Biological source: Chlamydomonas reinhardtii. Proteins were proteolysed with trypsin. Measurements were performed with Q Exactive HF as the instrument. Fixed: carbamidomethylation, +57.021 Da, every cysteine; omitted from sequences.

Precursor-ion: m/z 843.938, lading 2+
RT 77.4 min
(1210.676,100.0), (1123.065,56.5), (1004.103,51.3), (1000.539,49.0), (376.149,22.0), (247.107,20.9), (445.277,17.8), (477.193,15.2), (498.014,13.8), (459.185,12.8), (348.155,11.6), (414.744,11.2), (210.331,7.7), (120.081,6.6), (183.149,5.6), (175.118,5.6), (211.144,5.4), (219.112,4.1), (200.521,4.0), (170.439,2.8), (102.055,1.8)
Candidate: (+27.99)-AFETPLAEANAVAQVK - very weak, 35%
Fragment annotation: 102.06 is imm E | 120.08 is imm F | 183.15 is int PL-CO | 211.14 is int PL | 219.11 is a2 | 247.11 is b2 | 348.16 is a3 | 376.15 is b3 | 445.28 is y4 | 459.19 is b4-H2O | 477.19 is b4 | 1000.54 is y10 | 1210.68 is y12